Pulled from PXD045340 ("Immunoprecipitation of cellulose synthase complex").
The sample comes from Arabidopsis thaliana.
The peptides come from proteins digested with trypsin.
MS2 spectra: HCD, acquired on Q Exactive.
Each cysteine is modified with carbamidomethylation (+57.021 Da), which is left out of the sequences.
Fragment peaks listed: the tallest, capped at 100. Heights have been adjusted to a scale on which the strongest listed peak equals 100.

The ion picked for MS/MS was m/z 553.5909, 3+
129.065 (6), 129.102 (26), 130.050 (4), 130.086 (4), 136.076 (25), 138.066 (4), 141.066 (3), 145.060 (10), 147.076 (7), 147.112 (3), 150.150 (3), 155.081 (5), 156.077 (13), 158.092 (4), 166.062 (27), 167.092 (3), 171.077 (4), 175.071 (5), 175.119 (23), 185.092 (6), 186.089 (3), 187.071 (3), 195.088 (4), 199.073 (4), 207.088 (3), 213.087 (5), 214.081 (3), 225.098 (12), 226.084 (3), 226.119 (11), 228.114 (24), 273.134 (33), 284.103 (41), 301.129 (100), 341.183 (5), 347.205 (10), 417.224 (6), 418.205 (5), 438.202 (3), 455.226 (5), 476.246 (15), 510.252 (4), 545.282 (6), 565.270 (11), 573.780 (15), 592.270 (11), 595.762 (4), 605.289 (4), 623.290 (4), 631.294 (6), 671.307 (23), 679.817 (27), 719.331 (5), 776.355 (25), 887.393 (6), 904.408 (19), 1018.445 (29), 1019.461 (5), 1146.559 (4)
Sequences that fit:
1) YHPDKNQGNEEATR: 0.99
Modifications: none; Chemical formula: C68H103N23O26; Calculated monoisotopic mass: 1657.7445 Da; Mass error: +3.9 ppm; Explained intensity: 61%; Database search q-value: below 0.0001; Observed mass: 1657.751 Da; Order not shown by the fragments: Y1-H2, A12-T13
Peak labels: 301.13 b2, 273.13 a2, 1018.45 y9, 679.82 y12^2, 136.08 immonium Y, 776.36 y7, 671.31 y12-NH3^2, 175.12 y1, 904.41 y8, 476.25 y4, 573.78 y10^2, 565.27 y10-NH3^2, 592.27 b10^2, 347.21 y3, 631.29 y11^2, 887.39 y8-NH3, 185.09 internal PD-CO, 455.23 internal PDKN, 341.18 internal PDK, 213.09 internal PD, 719.33 y6, 158.09 y1-NH3, 623.29 b5-H2O, 605.29 y5, 1146.56 y10, 186.09 internal QG